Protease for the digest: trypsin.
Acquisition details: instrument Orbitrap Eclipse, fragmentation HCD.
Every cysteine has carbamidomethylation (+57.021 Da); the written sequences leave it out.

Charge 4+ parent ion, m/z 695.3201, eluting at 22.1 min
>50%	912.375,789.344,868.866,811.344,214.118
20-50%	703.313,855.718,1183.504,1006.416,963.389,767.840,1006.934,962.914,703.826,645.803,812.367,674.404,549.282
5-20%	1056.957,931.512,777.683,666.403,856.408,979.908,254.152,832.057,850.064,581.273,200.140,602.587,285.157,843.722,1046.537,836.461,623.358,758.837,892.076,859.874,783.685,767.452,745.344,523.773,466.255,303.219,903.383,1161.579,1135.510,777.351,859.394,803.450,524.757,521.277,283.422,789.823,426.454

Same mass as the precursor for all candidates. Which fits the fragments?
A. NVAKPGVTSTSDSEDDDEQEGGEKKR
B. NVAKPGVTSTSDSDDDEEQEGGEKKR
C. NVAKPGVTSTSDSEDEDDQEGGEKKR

C fits best. Ion types: b and y; matched: 23 for A, 21 for B and 25 for C.

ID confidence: near certain
Identified fragments: 200.140 internal AK, 214.118 b2, 254.152 internal PGV, 285.157 b3, 303.219 y2, 466.255 y8++, 523.773 y9++, 581.273 y10++, 645.803 y11++, 666.403 b7, 674.404 y6, 703.313 y12++, 758.837 y13-H2O++, 767.452 b8, 767.840 y13++, 789.344 y22+++, 803.450 y7, 811.344 y14++, 832.057 y23+++, 836.461 b9-H2O, 855.718 y24+++, 859.874 y15-H2O++, 868.866 y15++, 903.383 y16-H2O++, 912.375 y16++, 931.512 y8, 962.914 y17++, 979.908 b19-NH3++, 1006.416 y18++, 1046.537 y9, 1056.957 y19++, 1161.579 y10, 1183.504 y22++